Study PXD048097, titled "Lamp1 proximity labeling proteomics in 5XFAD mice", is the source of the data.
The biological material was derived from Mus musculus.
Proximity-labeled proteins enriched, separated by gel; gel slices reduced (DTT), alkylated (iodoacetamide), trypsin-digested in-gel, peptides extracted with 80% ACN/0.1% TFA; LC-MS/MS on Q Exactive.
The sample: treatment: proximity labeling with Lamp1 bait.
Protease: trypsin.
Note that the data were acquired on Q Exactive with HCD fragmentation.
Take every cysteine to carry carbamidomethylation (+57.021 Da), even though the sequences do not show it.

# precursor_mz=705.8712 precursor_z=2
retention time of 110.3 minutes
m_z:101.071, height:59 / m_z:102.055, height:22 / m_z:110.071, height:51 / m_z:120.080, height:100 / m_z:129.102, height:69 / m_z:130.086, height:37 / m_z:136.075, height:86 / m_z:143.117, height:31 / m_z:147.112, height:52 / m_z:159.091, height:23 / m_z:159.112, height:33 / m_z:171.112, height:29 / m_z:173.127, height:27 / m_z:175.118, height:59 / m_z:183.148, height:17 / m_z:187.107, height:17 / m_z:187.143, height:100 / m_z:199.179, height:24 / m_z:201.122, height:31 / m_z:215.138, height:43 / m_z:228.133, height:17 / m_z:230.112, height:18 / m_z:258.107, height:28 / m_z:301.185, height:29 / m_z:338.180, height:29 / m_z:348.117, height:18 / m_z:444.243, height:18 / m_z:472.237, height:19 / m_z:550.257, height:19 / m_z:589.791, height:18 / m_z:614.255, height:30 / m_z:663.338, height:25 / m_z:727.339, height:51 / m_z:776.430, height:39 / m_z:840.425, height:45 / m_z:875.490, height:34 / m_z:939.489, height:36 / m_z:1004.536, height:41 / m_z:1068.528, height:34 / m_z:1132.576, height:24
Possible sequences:
* TLQEVLIM[+15.9949]EYR (firm)
Cleavages seen: 8 of 10
From protein: 3-hydroxyisobutyryl-CoA hydrolase, mitochondrial (Hibch, Q8QZS1)
Protein's organism: Mus musculus
Explained peaks: {"101.07": "imm. Q", "102.06": "imm. E", "136.08": "imm. Y", "175.12": "y1", "187.14": "a2", "215.14": "b2", "338.18": "y2", "444.24": "a4", "472.24": "b4", "550.26": "y4-64", "589.79": "y9-18^2", "614.26": "y4", "663.34": "y5-64", "727.34": "y5", "776.43": "y6-64", "840.43": "y6", "875.49": "y7-64", "939.49": "y7", "1004.54": "y8-64", "1068.53": "y8"}